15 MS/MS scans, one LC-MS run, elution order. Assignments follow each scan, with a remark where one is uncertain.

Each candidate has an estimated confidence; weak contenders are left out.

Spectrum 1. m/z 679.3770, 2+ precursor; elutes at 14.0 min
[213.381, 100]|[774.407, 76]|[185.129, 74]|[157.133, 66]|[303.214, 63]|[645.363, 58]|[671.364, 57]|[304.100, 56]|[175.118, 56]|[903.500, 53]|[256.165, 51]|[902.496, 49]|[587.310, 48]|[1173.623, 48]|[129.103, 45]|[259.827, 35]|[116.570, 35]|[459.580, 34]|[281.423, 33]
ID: ALAAEKEVNEKR
Estimated probability: 99%
Monoisotopic mass: 1356.7361 Da; Backbone bonds with an ion: 7 of 11
What each peak is: {"157.133": "a2", "175.118": "y1", "185.129": "b2", "256.165": "b3", "303.214": "y2", "587.310": "y10^2", "645.363": "y5", "774.407": "y6", "902.496": "y7", "903.500": "y7 isotope", "1173.623": "y10"}

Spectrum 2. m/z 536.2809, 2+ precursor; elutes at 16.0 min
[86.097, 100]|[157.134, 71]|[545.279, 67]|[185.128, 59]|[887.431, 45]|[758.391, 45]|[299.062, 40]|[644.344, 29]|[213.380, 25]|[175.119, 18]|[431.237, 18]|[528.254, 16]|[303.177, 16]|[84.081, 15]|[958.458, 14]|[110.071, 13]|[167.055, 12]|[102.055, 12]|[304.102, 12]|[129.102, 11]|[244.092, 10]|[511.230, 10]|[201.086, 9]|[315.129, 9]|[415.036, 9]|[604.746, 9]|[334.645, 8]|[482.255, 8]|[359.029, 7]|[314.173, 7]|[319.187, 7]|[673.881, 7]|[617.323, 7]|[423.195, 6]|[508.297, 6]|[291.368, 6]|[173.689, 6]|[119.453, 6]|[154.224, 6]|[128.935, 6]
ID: LAENVNQQR
Estimated probability: 99%
Monoisotopic mass: 1070.5469 Da; Backbone bonds with an ion: 8 of 8
What each peak is: {"86.097": "L/I immonium", "102.055": "E immonium", "157.134": "a2", "175.119": "y1", "185.128": "b2", "201.086": "internal AE", "244.092": "internal EN", "303.177": "y2", "314.173": "b3", "315.129": "internal AEN", "431.237": "y3", "528.254": "y4-17", "545.279": "y4", "644.344": "y5", "758.391": "y6", "887.431": "y7", "958.458": "y8"}

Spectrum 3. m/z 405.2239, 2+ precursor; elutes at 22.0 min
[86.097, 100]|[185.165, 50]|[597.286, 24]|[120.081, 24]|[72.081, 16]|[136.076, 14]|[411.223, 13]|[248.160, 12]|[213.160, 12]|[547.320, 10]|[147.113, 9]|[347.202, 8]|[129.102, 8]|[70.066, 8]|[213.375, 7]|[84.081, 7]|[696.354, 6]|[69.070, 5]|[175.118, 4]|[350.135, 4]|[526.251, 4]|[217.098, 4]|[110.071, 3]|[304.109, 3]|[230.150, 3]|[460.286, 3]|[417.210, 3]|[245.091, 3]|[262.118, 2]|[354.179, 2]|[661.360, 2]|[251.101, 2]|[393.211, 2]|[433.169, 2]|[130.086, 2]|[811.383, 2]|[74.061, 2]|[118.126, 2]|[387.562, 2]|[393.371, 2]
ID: IVADYTK
Estimated probability: 99%
Monoisotopic mass: 808.4331 Da; Backbone bonds with an ion: 6 of 6
What each peak is: {"72.081": "V immonium", "74.061": "T immonium", "84.081": "K-17 immonium", "86.097": "L/I immonium", "129.102": "y1-18", "130.086": "y1-17", "136.076": "Y immonium", "147.113": "y1", "185.165": "a2", "213.160": "b2", "230.150": "y2-18", "248.160": "y2", "350.135": "internal ADY", "393.211": "y3-18", "411.223": "y3", "526.251": "y4", "597.286": "y5", "696.354": "y6"}

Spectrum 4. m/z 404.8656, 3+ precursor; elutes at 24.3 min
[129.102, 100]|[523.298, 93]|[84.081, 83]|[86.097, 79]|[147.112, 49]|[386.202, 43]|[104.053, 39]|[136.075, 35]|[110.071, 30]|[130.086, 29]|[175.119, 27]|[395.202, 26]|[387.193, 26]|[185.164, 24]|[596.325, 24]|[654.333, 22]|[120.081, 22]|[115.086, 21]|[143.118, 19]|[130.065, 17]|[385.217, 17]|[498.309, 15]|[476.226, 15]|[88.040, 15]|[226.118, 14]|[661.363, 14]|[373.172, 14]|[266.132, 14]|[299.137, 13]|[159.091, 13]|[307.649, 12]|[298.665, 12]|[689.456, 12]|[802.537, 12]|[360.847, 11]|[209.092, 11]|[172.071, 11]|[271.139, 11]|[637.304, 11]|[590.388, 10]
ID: DKEWMGYRK
Estimated probability: 99%
Monoisotopic mass: 1211.5757 Da; Backbone bonds with an ion: 4 of 8
What each peak is: {"84.081": "K-17 immonium", "88.040": "a1", "104.053": "M immonium", "129.102": "y1-18", "130.086": "y1-17", "136.075": "Y immonium", "147.112": "y1", "159.091": "W immonium", "226.118": "b2-18", "373.172": "b3", "476.226": "y7-18^2", "523.298": "y4", "637.304": "y5-17", "654.333": "y5"}

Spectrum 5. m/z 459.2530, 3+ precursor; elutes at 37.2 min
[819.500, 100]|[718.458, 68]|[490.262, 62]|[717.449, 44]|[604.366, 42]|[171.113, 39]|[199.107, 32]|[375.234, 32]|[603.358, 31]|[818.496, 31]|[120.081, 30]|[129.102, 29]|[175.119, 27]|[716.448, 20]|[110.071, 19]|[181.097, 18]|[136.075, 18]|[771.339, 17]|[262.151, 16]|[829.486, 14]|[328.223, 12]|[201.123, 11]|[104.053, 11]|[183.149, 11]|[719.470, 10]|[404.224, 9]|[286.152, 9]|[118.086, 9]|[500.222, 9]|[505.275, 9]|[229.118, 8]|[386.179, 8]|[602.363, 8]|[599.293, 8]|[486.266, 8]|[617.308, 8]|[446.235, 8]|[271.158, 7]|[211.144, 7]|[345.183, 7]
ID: LRESMTAMKPIV
Estimated probability: 90%
Monoisotopic mass: 1374.7363 Da; Backbone bonds with an ion: 4 of 11
What each peak is: {"104.053": "M immonium", "118.086": "y1", "328.223": "y3", "486.266": "b4", "599.293": "b5-18", "617.308": "b5"}

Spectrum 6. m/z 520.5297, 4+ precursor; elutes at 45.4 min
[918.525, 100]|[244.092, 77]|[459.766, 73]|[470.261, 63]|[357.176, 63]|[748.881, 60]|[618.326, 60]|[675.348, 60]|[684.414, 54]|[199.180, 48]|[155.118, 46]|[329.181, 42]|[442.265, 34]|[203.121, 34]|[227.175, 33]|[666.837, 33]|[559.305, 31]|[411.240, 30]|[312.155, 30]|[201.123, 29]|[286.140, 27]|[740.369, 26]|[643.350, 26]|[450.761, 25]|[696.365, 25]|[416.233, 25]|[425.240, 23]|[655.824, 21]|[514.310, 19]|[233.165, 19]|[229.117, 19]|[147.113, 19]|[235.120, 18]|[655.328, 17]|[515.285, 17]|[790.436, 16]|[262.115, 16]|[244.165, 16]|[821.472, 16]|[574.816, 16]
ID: AGDLLIFNSTEPHGIRPNK
Estimated probability: 99%
Monoisotopic mass: 2078.0909 Da; Backbone bonds with an ion: 12 of 18
What each peak is: {"147.113": "y1", "199.180": "internal LL-28", "201.123": "internal DL-28", "227.175": "internal LL", "229.117": "internal DL", "235.120": "internal PH", "244.092": "b3", "286.140": "internal GDL", "329.181": "a4", "357.176": "b4", "411.240": "y7^2", "442.265": "a5", "459.766": "y8^2", "470.261": "b5", "514.310": "y4", "515.285": "y9-18^2", "574.816": "y10^2", "618.326": "y11^2", "666.837": "y12-17^2", "675.348": "y12^2", "684.414": "y6", "740.369": "y13-17^2", "748.881": "y13^2", "821.472": "y7", "918.525": "y8"}

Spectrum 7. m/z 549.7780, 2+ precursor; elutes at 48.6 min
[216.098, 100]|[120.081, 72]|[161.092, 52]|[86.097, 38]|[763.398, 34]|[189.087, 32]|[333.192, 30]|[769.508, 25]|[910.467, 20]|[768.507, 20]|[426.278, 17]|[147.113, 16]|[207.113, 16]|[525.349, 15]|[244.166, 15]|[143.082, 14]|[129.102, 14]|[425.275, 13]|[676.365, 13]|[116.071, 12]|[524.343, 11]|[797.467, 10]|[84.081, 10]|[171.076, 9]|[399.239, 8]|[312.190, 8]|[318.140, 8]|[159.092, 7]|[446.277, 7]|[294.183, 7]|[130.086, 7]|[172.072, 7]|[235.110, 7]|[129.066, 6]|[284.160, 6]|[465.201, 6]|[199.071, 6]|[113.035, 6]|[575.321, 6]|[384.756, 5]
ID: TSFSTEIWK
Estimated probability: 99%
Monoisotopic mass: 1097.5393 Da; Backbone bonds with an ion: 7 of 8
What each peak is: {"84.081": "K-17 immonium", "86.097": "L/I immonium", "120.081": "F immonium", "129.102": "y1-18", "130.086": "y1-17", "147.113": "y1", "159.092": "W immonium", "161.092": "a2", "171.076": "b2-18", "189.087": "b2", "207.113": "internal SF-28", "235.110": "internal SF", "333.192": "y2", "446.277": "y3", "465.201": "internal FSTE", "575.321": "y4", "676.365": "y5", "763.398": "y6", "910.467": "y7"}

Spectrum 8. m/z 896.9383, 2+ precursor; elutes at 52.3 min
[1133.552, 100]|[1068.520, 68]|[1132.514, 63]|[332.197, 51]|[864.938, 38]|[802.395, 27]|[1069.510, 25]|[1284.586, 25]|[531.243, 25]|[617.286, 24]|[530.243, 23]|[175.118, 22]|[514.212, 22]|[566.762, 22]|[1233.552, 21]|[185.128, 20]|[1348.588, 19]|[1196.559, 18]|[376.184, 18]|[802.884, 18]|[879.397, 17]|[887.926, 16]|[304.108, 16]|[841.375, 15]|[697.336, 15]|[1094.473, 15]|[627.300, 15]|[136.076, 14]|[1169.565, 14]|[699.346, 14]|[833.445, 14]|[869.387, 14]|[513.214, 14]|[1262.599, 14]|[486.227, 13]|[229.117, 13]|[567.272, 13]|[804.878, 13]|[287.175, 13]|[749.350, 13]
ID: IAFLDTPGHEAFTAM[+15.9949]R
Estimated probability: 90%
Monoisotopic mass: 1791.8614 Da; Backbone bonds with an ion: 7 of 15
What each peak is: {"175.118": "y1", "185.128": "b2", "332.197": "b3", "376.184": "internal FLD", "566.762": "y10^2", "617.286": "y11^2", "804.878": "y14^2", "841.375": "y7", "864.938": "prec-64^2", "887.926": "prec-18^2", "1068.520": "y10-64", "1132.514": "y10", "1169.565": "y11-64", "1233.552": "y11", "1284.586": "y12-64", "1348.588": "y12"}

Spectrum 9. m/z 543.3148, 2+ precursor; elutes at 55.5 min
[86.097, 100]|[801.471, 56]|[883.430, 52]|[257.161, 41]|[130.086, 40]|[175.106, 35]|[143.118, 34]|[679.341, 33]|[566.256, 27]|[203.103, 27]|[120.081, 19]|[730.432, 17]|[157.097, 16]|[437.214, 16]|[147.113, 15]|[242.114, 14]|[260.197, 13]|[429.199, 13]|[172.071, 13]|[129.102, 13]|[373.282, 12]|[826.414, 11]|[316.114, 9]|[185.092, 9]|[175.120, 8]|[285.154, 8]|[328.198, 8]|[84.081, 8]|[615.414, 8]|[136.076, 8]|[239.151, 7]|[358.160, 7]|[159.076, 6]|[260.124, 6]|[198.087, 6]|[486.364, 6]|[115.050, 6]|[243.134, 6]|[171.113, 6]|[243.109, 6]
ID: GGGIADEILLK
Estimated probability: 99%
Monoisotopic mass: 1084.6128 Da; Backbone bonds with an ion: 9 of 10
What each peak is: {"84.081": "K-17 immonium", "86.097": "L/I immonium", "115.050": "b2", "129.102": "y1-18", "130.086": "y1-17", "143.118": "internal GI-28", "147.113": "y1", "171.113": "internal GI", "172.071": "b3", "243.134": "internal EI", "257.161": "a4", "260.197": "y2", "285.154": "b4", "316.114": "internal ADE", "358.160": "internal DEI", "373.282": "y3", "429.199": "internal IADE", "486.364": "y4", "615.414": "y5", "730.432": "y6", "801.471": "y7"}
Further peaks fit a co-eluting peptide: TTGFLEFDR, 2+, precursor 543.27. Ions: y1 175.120, b2 203.103, b3 260.124, y3 437.214, y4 566.256, y5 679.341, y6 826.414, y7 883.430

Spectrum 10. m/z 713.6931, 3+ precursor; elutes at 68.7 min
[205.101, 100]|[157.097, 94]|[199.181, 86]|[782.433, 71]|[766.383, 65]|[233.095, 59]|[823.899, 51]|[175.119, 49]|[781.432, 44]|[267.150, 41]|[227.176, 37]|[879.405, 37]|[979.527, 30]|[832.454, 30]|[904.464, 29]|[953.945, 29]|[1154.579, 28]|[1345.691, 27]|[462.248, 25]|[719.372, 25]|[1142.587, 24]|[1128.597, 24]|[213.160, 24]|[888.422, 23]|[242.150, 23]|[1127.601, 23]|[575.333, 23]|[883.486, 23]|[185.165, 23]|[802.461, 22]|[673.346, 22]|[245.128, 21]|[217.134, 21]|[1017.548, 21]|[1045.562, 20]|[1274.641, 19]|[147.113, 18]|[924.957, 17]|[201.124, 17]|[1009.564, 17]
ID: LLYDIYHMQIM[+15.9949]EGDIIR
Estimated probability: 40%
Next best: LLYDIYHM[+15.9949]QIMEGDIIR - 20%
These differ only in where the modification sits.
What each peak is, taking the likeliest candidate: {"175.119": "y1", "199.181": "a2", "227.176": "b2"}
Further peaks fit a co-eluting peptide: TMMEDWANDDKNLLTWR, 3+, precursor 713.66. Ions: b2 233.095, y3 462.248, y4 575.333, y6 802.461, y10 1274.641, y11 1345.691

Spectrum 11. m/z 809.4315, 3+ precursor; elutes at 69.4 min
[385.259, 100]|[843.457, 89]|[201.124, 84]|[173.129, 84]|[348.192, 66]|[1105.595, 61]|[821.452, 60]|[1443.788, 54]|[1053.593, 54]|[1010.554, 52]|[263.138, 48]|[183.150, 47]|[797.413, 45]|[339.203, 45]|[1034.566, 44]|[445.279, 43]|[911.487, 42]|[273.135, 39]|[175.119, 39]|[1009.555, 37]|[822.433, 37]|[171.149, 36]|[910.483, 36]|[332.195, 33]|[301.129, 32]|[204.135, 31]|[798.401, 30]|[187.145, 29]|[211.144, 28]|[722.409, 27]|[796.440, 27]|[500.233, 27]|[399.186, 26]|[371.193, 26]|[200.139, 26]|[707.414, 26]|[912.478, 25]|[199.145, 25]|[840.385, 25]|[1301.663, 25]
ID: SIFVSGYASAPLQANVNYVLQGK
Estimated probability: 90%
Monoisotopic mass: 2425.2642 Da; Backbone bonds with an ion: 10 of 22
What each peak is: {"173.129": "a2", "201.124": "b2", "204.135": "y2", "332.195": "y3", "339.203": "internal PLQ", "348.192": "b3", "445.279": "y4", "707.414": "y6", "722.409": "y13^2", "821.452": "y7", "1034.566": "y9", "1105.595": "y10", "1443.788": "y13"}

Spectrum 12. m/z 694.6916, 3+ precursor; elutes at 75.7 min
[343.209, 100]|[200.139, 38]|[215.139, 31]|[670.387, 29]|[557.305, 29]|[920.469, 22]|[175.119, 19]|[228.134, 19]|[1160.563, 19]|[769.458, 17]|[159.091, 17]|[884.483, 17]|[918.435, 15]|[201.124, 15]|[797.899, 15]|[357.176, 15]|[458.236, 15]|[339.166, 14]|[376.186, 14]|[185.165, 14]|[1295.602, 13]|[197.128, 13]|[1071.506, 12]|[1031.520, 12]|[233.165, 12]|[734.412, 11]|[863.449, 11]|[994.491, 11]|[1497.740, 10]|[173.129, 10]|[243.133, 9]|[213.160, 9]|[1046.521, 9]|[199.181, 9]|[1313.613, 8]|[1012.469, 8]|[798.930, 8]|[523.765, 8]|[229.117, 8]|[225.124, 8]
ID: ELNEEQRLWDVLVDPAR
Estimated probability: 99%
Monoisotopic mass: 2081.0542 Da; Backbone bonds with an ion: 11 of 16
What each peak is: {"159.091": "W immonium", "175.119": "y1", "185.165": "internal VL-28", "200.139": "internal LN-28", "213.160": "internal VL", "215.139": "a2", "225.124": "b2-18", "228.134": "internal LN", "243.133": "b2", "339.166": "b3-18", "343.209": "y3", "357.176": "b3", "458.236": "y4", "557.305": "y5", "670.387": "y6", "734.412": "y12^2", "769.458": "y7", "798.930": "y13^2", "863.449": "y14^2", "884.483": "y8", "920.469": "y15^2", "994.491": "b8-18", "1295.602": "b10-18", "1313.613": "b10"}

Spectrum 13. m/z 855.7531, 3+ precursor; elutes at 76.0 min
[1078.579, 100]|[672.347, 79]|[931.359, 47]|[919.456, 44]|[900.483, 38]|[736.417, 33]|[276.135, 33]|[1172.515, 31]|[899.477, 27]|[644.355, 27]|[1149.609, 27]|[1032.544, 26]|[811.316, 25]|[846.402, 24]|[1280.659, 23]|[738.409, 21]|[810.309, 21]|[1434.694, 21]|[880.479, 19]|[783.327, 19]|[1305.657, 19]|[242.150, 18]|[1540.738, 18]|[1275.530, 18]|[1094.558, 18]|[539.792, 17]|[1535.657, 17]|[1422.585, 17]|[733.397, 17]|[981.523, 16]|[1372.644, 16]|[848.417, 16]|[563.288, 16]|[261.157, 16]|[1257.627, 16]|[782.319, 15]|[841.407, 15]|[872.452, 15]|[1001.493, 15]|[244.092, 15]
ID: NEDTQDLDIQIMAPTAATEFTLK
Estimated probability: 90%
Monoisotopic mass: 2564.2316 Da; Backbone bonds with an ion: 9 of 22
What each peak is: {"244.092": "b2", "539.792": "y10^2", "738.409": "y6", "880.479": "y8", "931.359": "b8", "981.523": "y9", "1078.579": "y10", "1149.609": "y11", "1172.515": "b10", "1280.659": "y12"}

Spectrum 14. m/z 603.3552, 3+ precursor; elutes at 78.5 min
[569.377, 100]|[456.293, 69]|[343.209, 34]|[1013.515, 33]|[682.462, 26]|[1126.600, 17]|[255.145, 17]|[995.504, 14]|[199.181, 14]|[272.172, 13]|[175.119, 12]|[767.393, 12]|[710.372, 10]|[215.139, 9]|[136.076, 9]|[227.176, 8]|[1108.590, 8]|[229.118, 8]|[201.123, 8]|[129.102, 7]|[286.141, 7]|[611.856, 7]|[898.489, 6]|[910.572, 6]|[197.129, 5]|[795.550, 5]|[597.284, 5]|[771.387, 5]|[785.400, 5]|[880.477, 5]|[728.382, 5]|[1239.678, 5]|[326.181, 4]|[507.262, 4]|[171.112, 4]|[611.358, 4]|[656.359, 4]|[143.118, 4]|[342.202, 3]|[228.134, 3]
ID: ELDKELGIDLIILAPR
Estimated probability: 98%
Monoisotopic mass: 1807.0455 Da; Backbone bonds with an ion: 10 of 15
What each peak is: {"143.118": "internal LG-28", "171.112": "internal LG", "175.119": "y1", "199.181": "internal LI-28", "201.123": "internal LD-28", "215.139": "a2", "227.176": "internal LI", "229.118": "internal LD", "255.145": "y2-17", "272.172": "y2", "286.141": "internal GID", "326.181": "y3-17", "342.202": "internal IDL", "343.209": "y3", "456.293": "y4", "507.262": "b9^2", "569.377": "y5", "597.284": "b5-18", "682.462": "y6", "710.372": "b6-18", "728.382": "b6", "767.393": "b7-18", "785.400": "b7", "795.550": "y7", "880.477": "b8-18", "898.489": "b8", "910.572": "y8", "995.504": "b9-18", "1013.515": "b9", "1108.590": "b10-18", "1126.600": "b10", "1239.678": "b11"}

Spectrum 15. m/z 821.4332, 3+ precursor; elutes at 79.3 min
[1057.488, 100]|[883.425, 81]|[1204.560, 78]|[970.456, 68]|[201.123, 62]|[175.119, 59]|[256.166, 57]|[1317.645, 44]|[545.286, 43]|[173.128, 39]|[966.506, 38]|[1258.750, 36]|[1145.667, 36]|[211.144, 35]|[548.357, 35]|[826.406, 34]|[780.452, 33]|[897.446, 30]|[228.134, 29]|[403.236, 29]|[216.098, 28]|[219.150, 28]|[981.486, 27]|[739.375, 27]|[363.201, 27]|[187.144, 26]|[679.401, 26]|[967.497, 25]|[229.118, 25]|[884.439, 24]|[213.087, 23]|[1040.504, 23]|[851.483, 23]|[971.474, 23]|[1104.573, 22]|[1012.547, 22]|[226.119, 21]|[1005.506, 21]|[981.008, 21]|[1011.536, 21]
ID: GVVFVSISDKLLFSSGSYNVTSR
Estimated probability: 99%
Monoisotopic mass: 2461.2853 Da; Backbone bonds with an ion: 12 of 22
What each peak is: {"173.128": "internal SI-28", "175.119": "y1", "201.123": "internal SI", "256.166": "b3", "363.201": "y3", "403.236": "b4", "739.375": "y6", "826.406": "y7", "883.425": "y8", "970.456": "y9", "981.008": "y18^2", "1057.488": "y10", "1145.667": "b11", "1204.560": "y11", "1258.750": "b12", "1317.645": "y12"}

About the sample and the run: The sample comes from Maribacter sp. MAR_2009_72. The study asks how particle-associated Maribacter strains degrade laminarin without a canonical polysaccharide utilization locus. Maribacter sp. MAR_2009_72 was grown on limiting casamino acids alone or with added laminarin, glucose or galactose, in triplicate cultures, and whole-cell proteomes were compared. Sample details: strain: MAR_2009_72 (DSM 29384); material: cells; medium: HaHa_100V with 0.3 g/L casamino acids; treatment: galactose; dose: 2 g/L; time: harvest at OD600 0.25. Enzyme used for proteolysis: trypsin. MS instrument: Q Exactive HF | fragmentation: HCD.